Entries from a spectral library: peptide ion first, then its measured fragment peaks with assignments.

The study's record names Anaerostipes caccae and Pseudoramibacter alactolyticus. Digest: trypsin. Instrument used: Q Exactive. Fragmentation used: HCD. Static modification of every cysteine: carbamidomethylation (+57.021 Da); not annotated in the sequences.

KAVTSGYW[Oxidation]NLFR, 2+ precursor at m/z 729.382
101.108 971 a1
104.053 724
110.072 561
115.087 500
120.081 1012 imm(F)
129.102 9999
130.086 945
136.076 1568 imm(Y)
147.113 1891
155.118 1017
158.091 703 y1-NH3
171.113 573 int AV
175.118 2807 y1
182.129 761 b2-H2O
183.113 1278 b2-NH3
183.150 1221
185.128 574
199.181 656
200.139 1324 b2
217.135 671
218.150 615
226.119 752
227.176 716
243.144 494
244.164 1200
281.197 548 b3-H2O
299.207 1654 b3
315.685 493
322.187 563 y2
339.714 517
382.246 887 b4-H2O
459.509 501
549.308 523 y4
555.841 570
557.302 608
566.296 565
588.797 1772
595.810 620
615.359 585
630.361 481
645.263 534
686.388 961
687.385 1655
707.363 884 b7
720.376 573 precursor-H2O²⁺
721.365 697
733.379 3894
751.385 751 y5
892.375 515
971.452 2002
1003.508 860
1058.507 4550 y8
1159.550 6044 y9
1160.536 2109
1258.628 3811 y10
1259.613 1617
1329.659 3947 y11
1330.628 1756
Certainty: 90%

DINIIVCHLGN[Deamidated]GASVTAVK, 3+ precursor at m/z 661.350
141.102 551
147.113 1113 y1
155.118 308
156.102 503
159.113 614 y3²⁺
183.113 1012
185.164 534 int IV-CO
187.107 324 int SV
200.140 2463 int IN-CO
201.123 9999 a2
211.107 381 b2-H2O
213.160 357 int IV
216.099 284 int GAS
228.135 2114 int IN
229.118 3342 b2
246.181 664 y2
251.150 354 int HL
281.070 311
298.097 795 int CH
311.171 302
317.218 571 y3
325.152 479 b3-H2O
341.219 901 int INI
343.161 4765 b3
397.166 729 int VCH
411.181 542 int CHL
418.265 959 y4
428.252 540 a4
456.245 1017 b4
482.255 365
510.249 878 int IVCH
524.312 340
577.813 1568 y12²⁺
595.339 366
604.367 480 y6
618.319 544
623.338 647
632.312 290
657.828 2160 y13²⁺
707.361 1898 y14²⁺
732.426 1562 y8
737.369 288
763.905 3942 y15²⁺
820.449 810 y16²⁺
847.452 894 y9
850.467 296
857.448 300
870.929 314
871.427 1067
877.470 1490 y17²⁺
878.460 343
885.471 348
897.391 286
904.473 4306 y10
1017.560 2163 y11
1021.540 339
1022.533 411
1134.623 398
1135.616 443
1150.559 522
1154.621 1063 y12
1281.628 337
1314.653 937 y13
1413.714 564 y14
Certainty: 99%

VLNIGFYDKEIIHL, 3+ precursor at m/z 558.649
119.413 374
120.080 2715 imm(F)
121.892 415
129.102 1319
136.075 2346 imm(Y)
143.117 986
147.113 597
155.118 1111
156.076 532
157.133 2356
171.112 910
171.450 555
175.118 893
183.113 825
185.128 2981
185.165 9999 a2
188.155 528
200.139 4921
205.095 526
211.107 1526
213.159 4148 b2
228.134 5190
240.172 570
251.150 1362 y2-H2O
256.129 1078
269.161 6332 y2
281.834 624
284.197 844
285.156 1452 int NIG
327.203 1395 b3
351.523 695
369.212 936
382.244 1384 y3
402.232 684
412.258 706
432.225 742 int NIGF
440.250 1648
515.780 762 y8²⁺
548.819 1621
589.324 817
589.822 1050
596.295 961
597.340 6152
601.305 797
617.825 1532 y10²⁺
624.371 1643 y5
663.344 918
674.870 970
724.444 839
731.386 997 y12²⁺
731.889 1053 y12²⁺+i
753.456 825
790.945 1078
853.408 1338
867.493 1642 y7
966.498 2451
967.476 1058
1029.554 944
1030.550 2531 y8
1080.546 1612
1081.581 986
1190.482 876
1193.626 1477
1234.650 3557 y10
Certainty: 99%